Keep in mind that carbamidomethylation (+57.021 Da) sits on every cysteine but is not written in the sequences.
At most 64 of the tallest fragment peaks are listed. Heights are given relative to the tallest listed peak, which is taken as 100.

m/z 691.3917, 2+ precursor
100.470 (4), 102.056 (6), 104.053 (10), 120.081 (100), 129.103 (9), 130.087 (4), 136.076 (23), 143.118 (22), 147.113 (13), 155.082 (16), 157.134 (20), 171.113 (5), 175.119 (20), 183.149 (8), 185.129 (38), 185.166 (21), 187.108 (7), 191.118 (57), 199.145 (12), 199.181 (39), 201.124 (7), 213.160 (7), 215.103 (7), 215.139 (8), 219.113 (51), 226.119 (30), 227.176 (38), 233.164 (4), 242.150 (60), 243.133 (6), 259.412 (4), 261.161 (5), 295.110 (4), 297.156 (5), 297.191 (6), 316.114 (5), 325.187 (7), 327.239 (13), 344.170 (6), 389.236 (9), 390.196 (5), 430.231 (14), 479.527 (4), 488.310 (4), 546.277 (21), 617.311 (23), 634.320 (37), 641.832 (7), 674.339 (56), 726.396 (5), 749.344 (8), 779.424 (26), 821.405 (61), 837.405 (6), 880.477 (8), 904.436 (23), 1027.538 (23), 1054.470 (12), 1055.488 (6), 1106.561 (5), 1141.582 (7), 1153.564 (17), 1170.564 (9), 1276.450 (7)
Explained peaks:
y1	147.113
y3	389.236
y4	488.310
y7	779.424
y8	880.477
y9	1027.538
b2	185.129
b3	242.150
y1-H2O	129.103
y1-NH3	130.087
a2	157.134
immonium E	102.056
immonium F	120.081
Peptide: IAGIFTGSFVIEK
Confidence: 0.99
Modified residues: none | Mass error: +2.6 ppm | Explained intensity: 29% | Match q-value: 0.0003 | Observed mass: 1380.769 Da

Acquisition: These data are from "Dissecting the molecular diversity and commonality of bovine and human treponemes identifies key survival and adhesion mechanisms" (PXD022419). Conditions of this sample: organism: Treponema pedis; material: cell pellet. Protease: trypsin. Spectrometer: Q Exactive.